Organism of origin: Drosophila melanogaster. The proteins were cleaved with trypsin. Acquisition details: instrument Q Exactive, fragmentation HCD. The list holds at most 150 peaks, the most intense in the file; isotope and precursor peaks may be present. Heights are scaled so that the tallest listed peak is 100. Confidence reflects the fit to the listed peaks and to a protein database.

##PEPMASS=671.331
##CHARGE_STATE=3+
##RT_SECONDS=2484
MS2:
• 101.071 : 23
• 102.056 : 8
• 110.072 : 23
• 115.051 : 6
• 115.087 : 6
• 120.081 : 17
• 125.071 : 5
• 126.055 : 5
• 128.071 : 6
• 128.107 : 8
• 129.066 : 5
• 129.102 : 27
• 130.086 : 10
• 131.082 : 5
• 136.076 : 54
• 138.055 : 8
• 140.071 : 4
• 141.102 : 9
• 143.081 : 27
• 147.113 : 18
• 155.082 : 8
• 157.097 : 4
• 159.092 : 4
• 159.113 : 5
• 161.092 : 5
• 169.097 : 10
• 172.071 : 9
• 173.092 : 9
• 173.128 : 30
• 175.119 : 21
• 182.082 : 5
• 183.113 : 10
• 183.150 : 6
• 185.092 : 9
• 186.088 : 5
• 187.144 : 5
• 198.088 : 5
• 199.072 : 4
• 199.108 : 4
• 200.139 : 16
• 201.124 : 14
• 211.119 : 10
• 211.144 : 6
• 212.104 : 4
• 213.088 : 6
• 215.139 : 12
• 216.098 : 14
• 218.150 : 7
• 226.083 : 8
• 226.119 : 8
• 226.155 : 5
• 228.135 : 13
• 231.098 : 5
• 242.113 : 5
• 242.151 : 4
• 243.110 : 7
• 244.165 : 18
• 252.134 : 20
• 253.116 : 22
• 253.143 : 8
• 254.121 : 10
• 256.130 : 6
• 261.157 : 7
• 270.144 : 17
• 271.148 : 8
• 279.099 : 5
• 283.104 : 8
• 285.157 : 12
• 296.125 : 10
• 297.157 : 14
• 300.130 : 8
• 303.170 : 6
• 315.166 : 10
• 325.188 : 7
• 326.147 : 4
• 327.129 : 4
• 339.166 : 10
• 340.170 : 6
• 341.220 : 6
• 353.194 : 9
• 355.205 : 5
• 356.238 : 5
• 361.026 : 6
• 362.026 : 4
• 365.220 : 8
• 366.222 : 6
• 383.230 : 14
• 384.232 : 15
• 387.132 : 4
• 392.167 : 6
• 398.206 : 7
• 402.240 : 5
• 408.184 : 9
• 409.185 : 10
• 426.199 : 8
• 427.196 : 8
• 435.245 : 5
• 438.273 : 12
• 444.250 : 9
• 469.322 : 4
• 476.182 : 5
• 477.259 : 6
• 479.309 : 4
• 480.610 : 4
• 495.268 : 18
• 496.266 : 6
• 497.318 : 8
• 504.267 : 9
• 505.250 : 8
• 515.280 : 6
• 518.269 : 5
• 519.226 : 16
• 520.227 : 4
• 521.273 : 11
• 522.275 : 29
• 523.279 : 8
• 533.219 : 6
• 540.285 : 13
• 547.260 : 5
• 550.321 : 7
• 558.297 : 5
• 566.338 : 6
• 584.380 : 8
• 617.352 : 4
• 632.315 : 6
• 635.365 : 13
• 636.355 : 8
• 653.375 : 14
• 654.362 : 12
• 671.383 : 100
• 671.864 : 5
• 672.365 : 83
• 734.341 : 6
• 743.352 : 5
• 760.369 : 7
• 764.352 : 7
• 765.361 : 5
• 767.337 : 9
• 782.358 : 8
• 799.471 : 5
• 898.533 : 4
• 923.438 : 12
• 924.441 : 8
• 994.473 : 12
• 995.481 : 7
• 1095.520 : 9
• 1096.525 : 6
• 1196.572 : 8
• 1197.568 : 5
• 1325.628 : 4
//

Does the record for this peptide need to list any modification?
No.

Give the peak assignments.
[(136.08, "imm Y"), (173.13, "a2"), (129.10, "y1-H2O"), (110.07, "imm H"), (101.07, "imm Q"), (147.11, "y1"), (200.14, "y2-H2O"), (201.12, "b2"), (297.16, "b3-H2O"), (994.47, "y8"), (923.44, "y7"), (130.09, "y1-NH3"), (183.11, "b2-H2O"), (315.17, "b3"), (1095.52, "y9"), (1196.57, "y10"), (924.44, "y7 13C"), (102.06, "imm E"), (995.48, "y8 13C"), (218.15, "y2"), (760.37, "y6"), (632.32, "y5"), (515.28, "b5"), (1096.53, "y9 13C"), (518.27, "y4"), (355.21, "y3"), (743.35, "y6-NH3"), (1197.57, "y10 13C")]

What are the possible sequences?
VTNLSATETTAYQNYHAK - high

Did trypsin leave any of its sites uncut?
No missed sites.

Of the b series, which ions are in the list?
b2, b3 and b5.

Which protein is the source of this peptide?
Klaroid protein (koi, A0A0B4KEE4), residues 270 to 287.

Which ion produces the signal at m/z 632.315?
Ion y5 is the peak at m/z 632.315: the last 5 residues (NYHAK), charge 1+.